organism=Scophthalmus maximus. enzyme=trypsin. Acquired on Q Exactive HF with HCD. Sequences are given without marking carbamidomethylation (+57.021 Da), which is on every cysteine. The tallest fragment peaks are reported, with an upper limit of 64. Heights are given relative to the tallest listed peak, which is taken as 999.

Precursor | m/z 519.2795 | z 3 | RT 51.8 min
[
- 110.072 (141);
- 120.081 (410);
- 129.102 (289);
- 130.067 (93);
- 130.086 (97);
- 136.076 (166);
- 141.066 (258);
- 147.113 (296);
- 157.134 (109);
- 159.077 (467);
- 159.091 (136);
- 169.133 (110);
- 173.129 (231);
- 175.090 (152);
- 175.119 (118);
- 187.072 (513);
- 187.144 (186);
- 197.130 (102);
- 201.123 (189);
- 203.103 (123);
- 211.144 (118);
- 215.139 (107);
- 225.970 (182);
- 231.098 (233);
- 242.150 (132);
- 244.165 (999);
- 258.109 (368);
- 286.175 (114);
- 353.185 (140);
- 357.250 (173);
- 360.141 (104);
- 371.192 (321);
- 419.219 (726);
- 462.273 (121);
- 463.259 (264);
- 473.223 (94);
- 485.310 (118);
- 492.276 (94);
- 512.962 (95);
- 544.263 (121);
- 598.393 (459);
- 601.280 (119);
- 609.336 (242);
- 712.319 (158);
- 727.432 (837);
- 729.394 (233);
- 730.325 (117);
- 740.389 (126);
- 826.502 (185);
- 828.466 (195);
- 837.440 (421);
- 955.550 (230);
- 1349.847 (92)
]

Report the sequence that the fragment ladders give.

Precursor neutral mass is 1554.817 Da (m/z 519.2795, charge state 3+).

Here is the y series, read from the C-terminus and starting from water plus a proton (19.018):
y1 147.113: +128.095 = K
y2 244.165: +97.052 = P
y3 357.250: +113.085 = L/I
y4 485.310: +128.060 = Q
y5 598.393: +113.083 = L/I
y6 727.432: +129.039 = E
y7 826.502: +99.070 = V
y8 955.550: +129.048 = E
MH+ minus the last y ion: 600.27 = unidentified residues

In the b series, reading runs from the N-terminus and begins at a proton (1.007):
b 187.072: +186.065 = a gap (could be W, or A + D, or E + G, in either order)
b 258.109: +71.037 = A
b 371.192: +113.083 = L/I
b 601.280: +230.088 = a gap (could be E + T, in either order)
b 730.325: +129.045 = E

That gives <gap 186.065>AL<gap 230.088>EVELQLPK; these steps do not settle the rest. Read L as L or I.

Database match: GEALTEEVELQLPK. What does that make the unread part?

- GE: calculated 186.064, observed 186.065
- TE: calculated 230.090, observed 230.088
The whole peptide comes to 1554.814 Da, against 1554.817 measured.

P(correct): 0.99
Peak annotations: 244.17 y2 | 727.43 y6 | 187.07 b2 | 159.08 a2 | 598.39 y5 | 258.11 b3 | 371.19 b4 | 147.11 y1 | 129.10 y1-H2O | 231.10 TE internal | 955.55 y8 | 187.14 LT-CO internal | 826.50 y7 | 357.25 y3 | 712.32 b7-H2O | 353.19 b4-H2O | 242.15 LQ internal | 203.10 TE-CO internal | 601.28 b6 | 211.14 LP internal | 485.31 y4 | 730.33 b7 | 286.18 ALT internal | 215.14 LT internal | 360.14 TEE internal | 197.13 LT-H2O internal | 130.09 y1-NH3 | 473.22 LTEE internal